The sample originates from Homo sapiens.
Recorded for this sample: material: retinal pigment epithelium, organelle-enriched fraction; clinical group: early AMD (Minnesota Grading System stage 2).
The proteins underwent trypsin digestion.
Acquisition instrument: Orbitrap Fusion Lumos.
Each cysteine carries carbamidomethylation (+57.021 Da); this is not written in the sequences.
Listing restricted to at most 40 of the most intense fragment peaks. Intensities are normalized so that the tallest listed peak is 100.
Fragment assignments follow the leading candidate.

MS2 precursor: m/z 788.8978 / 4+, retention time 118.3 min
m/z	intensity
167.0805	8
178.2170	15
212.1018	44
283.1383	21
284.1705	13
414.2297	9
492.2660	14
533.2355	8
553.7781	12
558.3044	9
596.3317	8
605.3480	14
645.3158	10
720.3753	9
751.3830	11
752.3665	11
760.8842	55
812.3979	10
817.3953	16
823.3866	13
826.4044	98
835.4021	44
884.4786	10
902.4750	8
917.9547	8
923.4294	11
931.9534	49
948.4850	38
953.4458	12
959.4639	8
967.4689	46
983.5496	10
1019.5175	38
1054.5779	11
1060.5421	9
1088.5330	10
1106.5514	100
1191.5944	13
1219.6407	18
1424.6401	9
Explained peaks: 284.1705 y(2) +HK | 492.2660 y(4) +HA | 605.3480 y(5) +L | 720.3753 y(6) +D | 835.4021 y(7) +S[Formyl] | 948.4850 y(8) +L | 1019.5175 y(9) +A | 1106.5514 y(10) +S | 553.7781 y(10)++ | 1219.6407 y(11) +L | 751.3830 y(14)++ +PNA | 414.2297 b(4) | 884.4786 b(9) | 983.5496 b(10) +V | 1054.5779 b(11) +A | 760.8842 b(15)++ | 826.4044 b(16)++ +M | 931.9534 b(18)++ +PN | 967.4689 b(19)++ +A | 645.3158 b(19)+++ | 817.3953 y(7)-H2O | 1088.5330 y(10)-H2O | 752.3665 b(15)-NH3++ | 212.1018 internal-PN | 283.1383 internal-PNA
Ranked matches:
* KVADALTNAVAHVDDMPNALSALS[Formyl]DLHAHK - 90%
Molecular formula: C135H218N40O45S
Mass error: -3.2 ppm
Intensity explained: 83%
Cleavages seen: 16 of 29
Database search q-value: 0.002
Protein match: Hemoglobin subunit alpha (HBA1, P69905)
Organism: Homo sapiens
Order taken from the database: K1-D4, A5-A9, H12-D15, P17-N18, H27-A28, H29-K30